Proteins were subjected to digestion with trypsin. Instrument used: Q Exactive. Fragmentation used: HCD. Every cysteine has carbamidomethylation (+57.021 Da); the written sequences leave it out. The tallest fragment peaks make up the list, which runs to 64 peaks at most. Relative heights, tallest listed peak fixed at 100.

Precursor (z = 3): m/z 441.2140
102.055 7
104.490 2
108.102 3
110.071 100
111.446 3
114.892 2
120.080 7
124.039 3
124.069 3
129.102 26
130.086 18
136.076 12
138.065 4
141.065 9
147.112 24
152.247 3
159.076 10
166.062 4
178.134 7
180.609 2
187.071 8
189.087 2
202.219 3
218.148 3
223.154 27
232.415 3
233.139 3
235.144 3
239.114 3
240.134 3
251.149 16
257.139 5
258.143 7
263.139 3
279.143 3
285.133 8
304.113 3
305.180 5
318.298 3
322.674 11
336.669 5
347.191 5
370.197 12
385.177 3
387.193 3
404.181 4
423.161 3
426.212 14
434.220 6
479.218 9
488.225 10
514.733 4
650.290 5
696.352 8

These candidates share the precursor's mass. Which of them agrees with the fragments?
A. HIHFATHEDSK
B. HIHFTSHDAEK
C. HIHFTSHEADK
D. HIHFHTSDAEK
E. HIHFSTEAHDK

HIHFHTSDAEK (D).

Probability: 95%
Annotated peaks: 147.112 y1+, 347.191 y3+, 650.290 y6+, 251.149 b2+, 336.669 b5++, 387.193 b6++, 488.225 b8++, 129.102 y1-H2O+, 130.086 y1-NH3+, 258.143 y2-H2O+, 385.177 y7-H2O++, 233.139 b2-H2O+, 370.197 b3-H2O+, 479.218 b8-H2O++, 514.733 b9-H2O++, 223.154 a2+, 159.076 int. DA-CO, 187.071 int. DA, 189.087 int. TS, 239.114 int. HT, 257.139 int. HF-CO, 285.133 int. HF, 304.113 int. TSD, 102.055 imm E, 110.071 imm H, 120.080 imm F